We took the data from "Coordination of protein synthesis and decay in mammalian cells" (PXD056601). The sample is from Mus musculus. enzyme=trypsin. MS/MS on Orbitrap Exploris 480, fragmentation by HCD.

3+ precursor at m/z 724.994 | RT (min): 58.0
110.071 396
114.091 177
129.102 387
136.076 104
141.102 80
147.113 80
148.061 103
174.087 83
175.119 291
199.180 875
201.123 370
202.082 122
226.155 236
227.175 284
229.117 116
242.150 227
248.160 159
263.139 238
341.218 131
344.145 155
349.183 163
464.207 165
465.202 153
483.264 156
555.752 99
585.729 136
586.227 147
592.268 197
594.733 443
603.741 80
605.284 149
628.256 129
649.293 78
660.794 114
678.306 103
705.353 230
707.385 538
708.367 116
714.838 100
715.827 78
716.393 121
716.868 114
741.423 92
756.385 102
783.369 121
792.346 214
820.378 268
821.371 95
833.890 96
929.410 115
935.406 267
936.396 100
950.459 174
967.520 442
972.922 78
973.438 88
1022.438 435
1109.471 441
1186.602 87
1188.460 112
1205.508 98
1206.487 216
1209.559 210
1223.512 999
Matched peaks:
110.071 imm H
136.076 imm Y
175.119 y1
201.123 a2
229.117 b2
344.145 b3
465.202 y8^2
649.293 y11-H2O^2
678.306 y6
714.838 y12^2
783.369 y13^2
792.346 y7
833.890 y14^2
929.410 y8
Match: DLDYTHLEEKHNEESASR (99%)
Modified residues: none; Calculated monoisotopic mass: 2171.9720 Da; Intensity explained: 18%; Bonds covered: 9 of 17; Neutral mass: 2171.960 Da